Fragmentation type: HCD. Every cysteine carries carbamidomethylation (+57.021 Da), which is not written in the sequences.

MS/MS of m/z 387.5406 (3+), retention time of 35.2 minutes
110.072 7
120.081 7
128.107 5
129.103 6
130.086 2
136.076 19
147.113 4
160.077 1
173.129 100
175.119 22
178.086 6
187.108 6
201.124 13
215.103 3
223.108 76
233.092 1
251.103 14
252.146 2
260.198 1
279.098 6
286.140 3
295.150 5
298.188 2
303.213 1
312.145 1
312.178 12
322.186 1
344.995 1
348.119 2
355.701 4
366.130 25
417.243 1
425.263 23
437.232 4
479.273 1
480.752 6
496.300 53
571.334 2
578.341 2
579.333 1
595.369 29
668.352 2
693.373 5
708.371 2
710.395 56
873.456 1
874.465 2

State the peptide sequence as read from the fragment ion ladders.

The uncharged mass of the precursor at m/z 387.5406 (3+) is 1159.600 Da.

y ladder from the C-terminus, baseline water + proton = 19.018:
y1 175.119: +156.101 = R
y2 312.178: +137.059 = H
y3 425.263: +113.085 = L/I
y4 496.300: +71.037 = A
y5 595.369: +99.069 = V
y6 710.395: +115.026 = D
y7 873.456: +163.061 = Y
MH+ minus the last y ion: 287.15 = possibly M + R

Partial sequence: [287.15]YDVALHR. Mass does not tell L from I, so L stands for either.

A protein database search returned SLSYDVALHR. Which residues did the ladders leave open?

The gap of 287.15 is SLS, calculated 287.148.
Peptide mass: 1159.599 Da (calculated).

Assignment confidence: near certain, 99%
Fragment matches: 173.129 is a2+; 223.108 is internal SY-CO; 710.395 is y6+; 496.300 is y4+; 595.369 is y5+; 366.130 is internal SYD; 425.263 is y3+; 175.119 is y1+; 136.076 is imm(Y); 251.103 is internal SY; 201.124 is b2+; 312.178 is y2+; 110.072 is imm(H); 187.108 is internal DV-CO; 480.752 is y8++; 279.098 is internal YD; 295.150 is y2-NH3+; 693.373 is y6-NH3+; 355.701 is y6++; 437.232 is y7++; 286.140 is internal DVA; 215.103 is internal DV; 298.188 is y5++; 348.119 is internal SYD-H2O; 578.341 is y5-NH3+; 233.092 is internal SY-H2O; 479.273 is y4-NH3+; 873.456 is y7+; 322.186 is internal ALH